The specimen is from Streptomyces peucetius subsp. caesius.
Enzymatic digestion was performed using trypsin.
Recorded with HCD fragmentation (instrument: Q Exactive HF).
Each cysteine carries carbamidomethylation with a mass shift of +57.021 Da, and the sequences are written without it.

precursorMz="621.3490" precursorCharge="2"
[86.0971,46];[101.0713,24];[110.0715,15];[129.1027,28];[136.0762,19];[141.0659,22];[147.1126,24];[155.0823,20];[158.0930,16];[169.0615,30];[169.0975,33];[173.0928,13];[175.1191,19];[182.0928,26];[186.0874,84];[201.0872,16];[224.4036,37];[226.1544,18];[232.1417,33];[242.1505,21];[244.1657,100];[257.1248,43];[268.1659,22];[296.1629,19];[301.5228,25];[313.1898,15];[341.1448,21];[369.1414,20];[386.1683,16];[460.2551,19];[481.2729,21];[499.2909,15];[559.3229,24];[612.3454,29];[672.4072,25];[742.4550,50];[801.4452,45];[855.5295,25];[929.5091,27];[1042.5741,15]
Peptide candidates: {"QALQELVVEGR": "confident, 99%"}
Formula: C53H92N16O18
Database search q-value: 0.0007
Organism: Streptomyces peucetius
Residues the ladder does not order: Q1-A2, V8-E9
Peak identities: 86.0971 [immonium L/I]; 801.4452 [y(7)]; 232.1417 [y(2)]; 612.3454 [p-H2O^2]; 929.5091 [y(8)]; 182.0928 [b(2)-H2O]; 672.4072 [y(6)]; 559.3229 [y(5)]; 101.0713 [a(1)]; 460.2551 [y(4)]; 175.1191 [y(1)]; 296.1629 [b(3)-NH3]; 158.0930 [y(1)-NH3]; 1042.5741 [y(9)]; 313.1898 [b(3)]